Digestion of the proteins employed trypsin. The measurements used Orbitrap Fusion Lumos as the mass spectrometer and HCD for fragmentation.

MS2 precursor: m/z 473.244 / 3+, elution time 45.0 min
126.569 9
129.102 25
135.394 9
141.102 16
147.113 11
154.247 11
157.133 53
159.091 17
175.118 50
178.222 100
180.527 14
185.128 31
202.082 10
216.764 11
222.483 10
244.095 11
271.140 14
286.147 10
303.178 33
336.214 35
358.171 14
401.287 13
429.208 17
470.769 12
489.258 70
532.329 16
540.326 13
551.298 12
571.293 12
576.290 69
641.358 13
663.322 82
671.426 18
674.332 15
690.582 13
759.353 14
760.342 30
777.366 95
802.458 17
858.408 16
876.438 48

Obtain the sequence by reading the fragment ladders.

The precursor at m/z 473.244, charge 3+, has a neutral mass of 1416.710 Da.

y-ion ladder, read starting at the C-terminus, from H2O plus a proton (19.018):
y1 175.118: +156.100 = R
y2 303.178: +128.060 = Q
y3 489.258: +186.080 = W
y4 576.290: +87.032 = S
y5 663.322: +87.032 = S
y6 777.366: +114.044 = N
y7 876.438: +99.072 = V
Subtract the last y ion from the whole peptide (MH+): 541.28 = residues left unassigned

b series, N-terminal end first, starting from the mass of a proton (1.007):
b2 185.128: +184.121 = a gap that could be A + L/I
b ion 641.358: +456.230 = residues left unassigned

Across the two ladders, b 185.128 to the complement of y 876.438: 357.16 = residues left unassigned

From these steps alone: <184.121><357.16>VNSSWQR.

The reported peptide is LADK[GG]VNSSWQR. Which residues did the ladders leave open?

- LA: calculated 184.121, observed 184.121
- DK[GG]: calculated 357.165, observed 357.16
Calculated mass 1416.711 Da; observed 1416.710 Da.

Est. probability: 0.99
Fragment ions: 157.133 -> a2 | 159.091 -> Imm-W | 175.118 -> y1 | 185.128 -> b2 | 202.082 -> internal NS | 303.178 -> y2 | 358.171 -> internal DK[GG] | 429.208 -> internal ADK[GG] | 489.258 -> y3 | 576.290 -> y4 | 641.358 -> b5 | 663.322 -> y5 | 759.353 -> y6-18 | 760.342 -> y6-17 | 777.366 -> y6 | 876.438 -> y7